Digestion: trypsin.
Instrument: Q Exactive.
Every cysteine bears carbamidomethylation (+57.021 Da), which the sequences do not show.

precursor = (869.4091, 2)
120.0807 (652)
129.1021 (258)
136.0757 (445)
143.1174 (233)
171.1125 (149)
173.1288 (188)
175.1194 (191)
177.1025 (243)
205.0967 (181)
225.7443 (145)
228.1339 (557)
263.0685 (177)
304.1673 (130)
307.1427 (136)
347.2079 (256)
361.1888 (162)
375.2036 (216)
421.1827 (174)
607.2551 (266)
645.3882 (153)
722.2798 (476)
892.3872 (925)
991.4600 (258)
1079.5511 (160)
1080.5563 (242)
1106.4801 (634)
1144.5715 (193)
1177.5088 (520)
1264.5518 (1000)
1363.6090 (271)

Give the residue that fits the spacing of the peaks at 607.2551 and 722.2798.
A residue mass of 115.0269, that of aspartate (D), matches the observed gap of 115.0247.

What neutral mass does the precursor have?
1736.804 Da, from (m/z − 1.00728) × 2.

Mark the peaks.
- y2 +CK, 307.1427
- y3 +N, 421.1827
- y5 +AD, 607.2551
- y6 +D, 722.2798
- y8 +GL, 892.3872
- y9 +V, 991.4600
- y10 +D, 1106.4801
- y11 +A, 1177.5088
- y12 +S, 1264.5518
- y13 +V, 1363.6090
- b2 +GI, 171.1125
- b3 +G, 228.1339
- b4 +F, 375.2036
- y1-H2O, 129.1021
- a2, 143.1174
- a4, 347.2079
- int(GF-CO), 177.1025
- int(GF), 205.0967
- int(GFV), 304.1673
- F immonium, 120.0807

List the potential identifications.
GIGFVSADVGLDADNCK (very strong)

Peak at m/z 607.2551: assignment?
The peak at m/z 607.2551 is assigned to y5, which represents the last 5 residues (ADNCK), charge 1+.